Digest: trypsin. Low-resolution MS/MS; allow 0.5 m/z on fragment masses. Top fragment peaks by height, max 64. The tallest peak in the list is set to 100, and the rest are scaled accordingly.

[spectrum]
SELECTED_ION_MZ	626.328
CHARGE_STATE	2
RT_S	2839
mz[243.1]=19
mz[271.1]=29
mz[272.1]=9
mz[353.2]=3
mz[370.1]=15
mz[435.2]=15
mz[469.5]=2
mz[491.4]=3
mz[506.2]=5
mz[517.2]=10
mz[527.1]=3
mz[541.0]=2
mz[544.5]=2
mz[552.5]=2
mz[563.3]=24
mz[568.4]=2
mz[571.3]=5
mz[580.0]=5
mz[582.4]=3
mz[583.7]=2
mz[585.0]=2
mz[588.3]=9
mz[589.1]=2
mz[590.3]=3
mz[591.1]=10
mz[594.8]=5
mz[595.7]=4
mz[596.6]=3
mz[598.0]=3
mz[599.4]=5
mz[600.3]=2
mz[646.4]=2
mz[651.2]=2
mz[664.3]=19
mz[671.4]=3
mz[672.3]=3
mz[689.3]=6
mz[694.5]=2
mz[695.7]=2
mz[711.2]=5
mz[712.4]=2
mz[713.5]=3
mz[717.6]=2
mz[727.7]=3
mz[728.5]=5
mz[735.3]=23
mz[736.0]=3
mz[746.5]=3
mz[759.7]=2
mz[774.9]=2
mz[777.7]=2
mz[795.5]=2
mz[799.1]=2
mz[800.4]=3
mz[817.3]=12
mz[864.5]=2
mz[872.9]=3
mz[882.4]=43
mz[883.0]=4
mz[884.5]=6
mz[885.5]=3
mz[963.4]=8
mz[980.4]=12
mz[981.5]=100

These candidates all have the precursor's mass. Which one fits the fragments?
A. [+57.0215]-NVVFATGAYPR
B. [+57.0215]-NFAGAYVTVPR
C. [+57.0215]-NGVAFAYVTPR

Answer A: [+57.0215]-NVVFATGAYPR. Matched b and y ions: 18 for A, 4 for B and 4 for C.

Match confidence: 0.85
Ions assigned: 272.1: y(2) | 435.2: y(3) | 506.2: y(4) | 563.3: y(5) | 664.3: y(6) | 735.3: y(7) | 882.4: y(8) | 981.5: y(9) | 271.1: b(2) | 370.1: b(3) | 517.2: b(4) | 588.3: b(5) | 689.3: b(6) | 746.5: b(7) | 817.3: b(8) | 980.4: b(9) | 864.5: y(8)-H2O | 353.2: b(3)-NH3 | 571.3: b(5)-NH3 | 671.4: b(6)-H2O | 800.4: b(8)-NH3 | 243.1: a(2) | 963.4: b(9)-NH3 or y(9)-H2O | 589.1: b(5) isotope